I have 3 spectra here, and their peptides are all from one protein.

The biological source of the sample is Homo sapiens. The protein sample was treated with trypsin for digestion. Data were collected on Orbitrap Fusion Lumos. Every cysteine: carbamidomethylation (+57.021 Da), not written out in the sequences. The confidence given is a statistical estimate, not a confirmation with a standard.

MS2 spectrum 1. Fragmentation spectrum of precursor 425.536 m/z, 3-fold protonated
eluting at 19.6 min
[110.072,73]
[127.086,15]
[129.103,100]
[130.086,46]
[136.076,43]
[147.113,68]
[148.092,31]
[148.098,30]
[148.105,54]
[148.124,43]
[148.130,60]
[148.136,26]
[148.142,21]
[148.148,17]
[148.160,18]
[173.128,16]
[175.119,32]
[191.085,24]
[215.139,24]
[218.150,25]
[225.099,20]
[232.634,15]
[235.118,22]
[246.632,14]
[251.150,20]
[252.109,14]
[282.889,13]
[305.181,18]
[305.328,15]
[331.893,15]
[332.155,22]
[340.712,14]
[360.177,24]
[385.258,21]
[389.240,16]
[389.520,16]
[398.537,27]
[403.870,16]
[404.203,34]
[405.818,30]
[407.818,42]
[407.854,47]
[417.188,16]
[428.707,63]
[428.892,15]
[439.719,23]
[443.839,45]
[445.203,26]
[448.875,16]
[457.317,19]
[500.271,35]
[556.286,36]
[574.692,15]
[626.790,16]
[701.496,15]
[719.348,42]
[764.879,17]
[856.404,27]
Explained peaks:
147.11: y1 +K
218.15: y2 +A
305.18: y3 +S
556.29: y5 +NH
719.35: y6 +Y
360.18: y6²⁺
856.40: y7 +H
428.71: y7²⁺
417.19: b7²⁺
129.10: y1-H2O
130.09: y1-NH3
191.09: a2
404.20: precursor-CH4SO³⁺
110.07: H immonium
136.08: Y immonium
Peptide: M[Oxidation]ASLHYNHSAK (prob. 0.99)

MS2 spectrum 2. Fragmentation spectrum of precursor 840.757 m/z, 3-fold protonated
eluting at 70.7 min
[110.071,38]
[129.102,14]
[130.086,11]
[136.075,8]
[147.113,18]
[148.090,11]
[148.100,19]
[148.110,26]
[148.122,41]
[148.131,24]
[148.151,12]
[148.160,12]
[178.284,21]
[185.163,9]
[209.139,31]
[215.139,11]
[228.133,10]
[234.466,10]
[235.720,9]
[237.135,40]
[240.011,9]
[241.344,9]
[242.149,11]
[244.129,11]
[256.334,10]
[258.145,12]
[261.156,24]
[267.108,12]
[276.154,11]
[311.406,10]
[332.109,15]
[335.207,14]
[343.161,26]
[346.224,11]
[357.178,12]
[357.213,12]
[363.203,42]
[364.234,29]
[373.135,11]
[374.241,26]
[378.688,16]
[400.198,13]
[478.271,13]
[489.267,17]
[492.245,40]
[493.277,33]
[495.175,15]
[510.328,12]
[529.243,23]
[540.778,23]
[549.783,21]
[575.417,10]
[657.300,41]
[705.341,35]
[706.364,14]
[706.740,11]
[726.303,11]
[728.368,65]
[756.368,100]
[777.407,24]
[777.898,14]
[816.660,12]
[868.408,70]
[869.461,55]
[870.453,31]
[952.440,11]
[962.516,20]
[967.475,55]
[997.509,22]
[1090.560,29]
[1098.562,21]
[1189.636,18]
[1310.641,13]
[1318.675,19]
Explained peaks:
147.11: y1 +K
261.16: y2 +N
374.24: y3 +L
489.27: y4 +D
705.34: y6 +SE
868.41: y7 +Y
967.48: y8 +V
540.78: y9²⁺ +L
237.14: b2 +HV
400.20: b3 +Y
529.24: b4 +E
657.30: b5 +Q
756.37: b6 +V
378.69: b6²⁺
869.46: b7 +L
997.51: b8 +Q
1098.56: b9 +T
549.78: b9²⁺
777.41: b13²⁺
129.10: y1-H2O
130.09: y1-NH3
244.13: y2-NH3
357.21: y3-NH3
209.14: a2
215.14: TL internal
228.13: QV internal
242.15: LQ internal
332.11: SED internal
343.16: LDN internal
357.18: EQV internal
495.18: YSED internal
110.07: H immonium
136.08: Y immonium
Peptide: HVYEQVLQTLDNLVYSEDLNK (prob. 0.99)

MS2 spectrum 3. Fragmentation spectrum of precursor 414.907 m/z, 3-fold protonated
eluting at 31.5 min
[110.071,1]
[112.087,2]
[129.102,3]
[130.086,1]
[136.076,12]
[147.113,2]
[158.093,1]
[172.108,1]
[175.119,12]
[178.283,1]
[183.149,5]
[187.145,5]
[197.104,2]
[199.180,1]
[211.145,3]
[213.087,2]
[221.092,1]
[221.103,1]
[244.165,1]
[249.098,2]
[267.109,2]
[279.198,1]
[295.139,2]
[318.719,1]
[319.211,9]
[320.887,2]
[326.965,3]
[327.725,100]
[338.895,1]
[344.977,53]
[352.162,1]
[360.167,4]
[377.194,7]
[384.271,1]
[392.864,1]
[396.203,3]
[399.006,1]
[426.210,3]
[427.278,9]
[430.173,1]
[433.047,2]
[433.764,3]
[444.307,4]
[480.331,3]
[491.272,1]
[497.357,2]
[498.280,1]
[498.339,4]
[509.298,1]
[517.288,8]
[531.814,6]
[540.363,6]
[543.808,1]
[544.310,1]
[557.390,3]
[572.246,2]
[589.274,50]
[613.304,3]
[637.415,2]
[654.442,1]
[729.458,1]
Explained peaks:
175.12: y1 +R
444.31: y3 +LR
557.39: y4 +L
279.20: y4²⁺
654.44: y5 +P
327.73: y5²⁺
433.76: y7²⁺ +PD
221.09: b2 +YG
377.19: b3 +R
589.27: b5 +PD
295.14: b5²⁺
158.09: y1-NH3
427.28: y3-NH3
540.36: y4-NH3
637.42: y5-NH3
319.21: y5-NH3²⁺
531.81: y9-NH3²⁺
360.17: b3-NH3
572.25: b5-NH3
183.15: PL-CO internal
211.15: PL internal
213.09: PD internal
426.21: GRPD internal
480.33: PLLR internal
112.09: R-NH3 immonium
136.08: Y immonium
Peptide: YGRPDPLLRR (prob. 0.99)

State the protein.
Intermembrane lipid transfer protein VPS13D (VPS13D, Q5THJ4).